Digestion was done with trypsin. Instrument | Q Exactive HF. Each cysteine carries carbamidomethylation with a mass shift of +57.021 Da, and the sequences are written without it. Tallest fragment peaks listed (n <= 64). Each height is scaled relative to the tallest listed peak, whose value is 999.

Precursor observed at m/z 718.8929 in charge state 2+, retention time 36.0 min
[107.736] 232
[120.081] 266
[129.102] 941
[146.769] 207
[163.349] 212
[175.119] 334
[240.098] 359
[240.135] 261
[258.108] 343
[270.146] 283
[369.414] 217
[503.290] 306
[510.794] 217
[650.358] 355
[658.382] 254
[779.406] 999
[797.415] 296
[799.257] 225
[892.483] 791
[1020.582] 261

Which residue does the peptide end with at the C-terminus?
R = arginine.

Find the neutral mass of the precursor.
Using (m/z − 1.00728) × 2, the mass is 1435.771 Da.

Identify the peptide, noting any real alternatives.
LSSEKIEFATVGR
Estimated probability: 0.99

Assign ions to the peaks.
| m/z | ion |
|---|---|
| 120.081 | F immonium |
| 175.119 | y1 |
| 270.146 | b3-H2O |
| 503.290 | y5 |
| 510.794 | y9++ |
| 650.358 | y6 |
| 658.382 | b6 |
| 779.406 | y7 |
| 892.483 | y8 |
| 1020.582 | y9 |

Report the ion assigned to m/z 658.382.
m/z 658.382 = b6; the first 6 residues (LSSEKI), charge 1+.

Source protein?
Proteasome subunit alpha type (ASPBRDRAFT_50814, A0A1L9V270), residues 205 to 217.

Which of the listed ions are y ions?
y1, y5, y6, y7, y8 and y9.